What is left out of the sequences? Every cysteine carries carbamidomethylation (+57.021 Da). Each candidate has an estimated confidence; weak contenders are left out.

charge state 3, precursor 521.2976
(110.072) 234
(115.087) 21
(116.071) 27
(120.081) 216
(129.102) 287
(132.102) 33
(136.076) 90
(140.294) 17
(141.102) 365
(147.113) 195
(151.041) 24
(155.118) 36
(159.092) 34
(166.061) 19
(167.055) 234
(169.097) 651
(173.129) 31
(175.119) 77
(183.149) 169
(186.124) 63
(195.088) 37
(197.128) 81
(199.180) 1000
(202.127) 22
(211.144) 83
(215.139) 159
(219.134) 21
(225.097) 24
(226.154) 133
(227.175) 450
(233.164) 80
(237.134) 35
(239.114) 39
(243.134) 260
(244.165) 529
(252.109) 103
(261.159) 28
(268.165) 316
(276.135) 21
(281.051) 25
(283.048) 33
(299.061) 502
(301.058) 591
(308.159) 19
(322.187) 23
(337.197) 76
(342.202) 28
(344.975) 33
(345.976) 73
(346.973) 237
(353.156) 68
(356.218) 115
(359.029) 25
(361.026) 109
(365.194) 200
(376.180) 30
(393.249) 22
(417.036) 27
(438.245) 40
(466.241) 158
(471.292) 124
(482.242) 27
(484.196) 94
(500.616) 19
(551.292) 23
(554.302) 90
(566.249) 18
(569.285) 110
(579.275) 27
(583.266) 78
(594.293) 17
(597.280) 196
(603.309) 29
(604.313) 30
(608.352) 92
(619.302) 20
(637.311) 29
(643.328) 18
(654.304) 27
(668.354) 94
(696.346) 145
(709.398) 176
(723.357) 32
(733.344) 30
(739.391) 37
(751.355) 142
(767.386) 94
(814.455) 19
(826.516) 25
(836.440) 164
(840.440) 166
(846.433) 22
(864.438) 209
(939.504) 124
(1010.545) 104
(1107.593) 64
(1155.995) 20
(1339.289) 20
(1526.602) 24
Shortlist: {"LLEVPAVMTHGGIPK": "confident"}
Formula: C71H120N18O19S
Error: +0.8 ppm
Bond coverage: 11 of 14
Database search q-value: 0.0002
Stretches of unproven order: G11-I13
Explained peaks:
- 199.180: a2
- 244.165: y2
- 227.175: b2
- 268.165: int. VPA
- 129.102: y1-H2O
- 110.072: H immonium
- 365.194: int. HGGI
- 147.113: y1
- 709.398: y7
- 840.440: y8
- 226.154: y2-H2O
- 471.292: y5
- 939.504: y9
- 356.218: b3
- 1010.545: y10
- 252.109: int. HGG
- 668.354: y13++
- 608.352: y6
- 554.302: y11++
- 353.156: int. THGG
- 1107.593: y11
- 637.311: int. PAVMTH
- 342.202: int. LEV

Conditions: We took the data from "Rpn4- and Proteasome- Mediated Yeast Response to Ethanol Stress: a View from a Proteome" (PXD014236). The sample was prepared from Saccharomyces cerevisiae. The sample: medium: YPD. Protease for the digest: trypsin. The mass spectrometer was Q Exactive HF.